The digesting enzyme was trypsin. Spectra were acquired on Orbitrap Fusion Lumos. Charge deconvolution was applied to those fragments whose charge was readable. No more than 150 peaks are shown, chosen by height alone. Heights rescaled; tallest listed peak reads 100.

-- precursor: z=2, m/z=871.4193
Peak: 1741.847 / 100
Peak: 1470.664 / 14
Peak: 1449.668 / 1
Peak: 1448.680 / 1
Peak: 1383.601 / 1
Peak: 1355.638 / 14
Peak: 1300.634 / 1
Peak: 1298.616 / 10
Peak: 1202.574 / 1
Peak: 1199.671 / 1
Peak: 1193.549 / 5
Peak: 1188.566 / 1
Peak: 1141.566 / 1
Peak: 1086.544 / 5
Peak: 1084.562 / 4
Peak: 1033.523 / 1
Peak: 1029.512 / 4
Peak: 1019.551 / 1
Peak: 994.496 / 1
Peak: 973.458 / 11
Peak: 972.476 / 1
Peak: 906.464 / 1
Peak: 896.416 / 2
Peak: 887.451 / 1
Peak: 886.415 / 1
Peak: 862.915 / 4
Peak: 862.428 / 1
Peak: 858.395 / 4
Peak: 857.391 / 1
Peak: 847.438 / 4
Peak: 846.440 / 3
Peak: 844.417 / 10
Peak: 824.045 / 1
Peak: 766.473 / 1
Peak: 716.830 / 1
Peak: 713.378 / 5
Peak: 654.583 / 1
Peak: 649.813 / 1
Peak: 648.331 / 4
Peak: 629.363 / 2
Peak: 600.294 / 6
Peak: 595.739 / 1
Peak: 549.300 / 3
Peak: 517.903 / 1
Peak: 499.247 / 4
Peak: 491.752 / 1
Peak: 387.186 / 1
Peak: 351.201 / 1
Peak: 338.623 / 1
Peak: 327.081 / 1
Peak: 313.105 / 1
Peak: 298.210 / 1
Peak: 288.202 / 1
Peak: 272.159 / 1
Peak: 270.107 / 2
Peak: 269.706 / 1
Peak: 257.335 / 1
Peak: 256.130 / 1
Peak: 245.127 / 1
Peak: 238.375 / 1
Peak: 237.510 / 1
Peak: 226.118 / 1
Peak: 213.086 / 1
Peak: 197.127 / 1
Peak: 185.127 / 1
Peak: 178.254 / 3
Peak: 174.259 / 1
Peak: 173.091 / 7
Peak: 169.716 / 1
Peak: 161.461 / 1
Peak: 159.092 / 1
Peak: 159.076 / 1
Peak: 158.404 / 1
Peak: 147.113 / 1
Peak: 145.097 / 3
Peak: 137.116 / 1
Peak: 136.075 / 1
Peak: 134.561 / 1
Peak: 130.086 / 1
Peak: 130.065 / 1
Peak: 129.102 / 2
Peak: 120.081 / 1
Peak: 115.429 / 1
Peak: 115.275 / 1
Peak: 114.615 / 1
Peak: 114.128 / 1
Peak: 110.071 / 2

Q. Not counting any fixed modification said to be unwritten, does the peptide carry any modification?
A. Yes. To be listed: a heavy SILAC label on R16.

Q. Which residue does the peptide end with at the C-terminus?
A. R (arginine).

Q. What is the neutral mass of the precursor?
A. It is 1740.824 Da, since (m/z − 1.00728) × 2 gives that value.

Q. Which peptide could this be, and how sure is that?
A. TAVDGPDLEMLTGQER(+10) 99%

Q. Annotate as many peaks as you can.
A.
- 145.10: a2
- 173.09: b2
- 185.13: y1
- 270.11: int(DGP)
- 272.16: b3
- 387.19: b4
- 499.25: y4
- 600.29: y5
- 649.81: y11++
- 713.38: y6
- 844.42: y7
- 973.46: y8
- 1086.54: y9
- 1298.62: y11
- 1355.64: y12
- 1470.66: y13

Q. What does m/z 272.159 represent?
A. The ion observed at m/z 272.159 is b3. It represents the first 3 residues (TAV), charge 1+.

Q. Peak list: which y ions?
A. y1, y4, y5, y6, y7, y8, y9, y11, y12 and y13.

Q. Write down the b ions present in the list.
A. b2, b3 and b4.

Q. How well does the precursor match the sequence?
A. A theoretical m/z of 871.4187 puts the error at +0.7 ppm.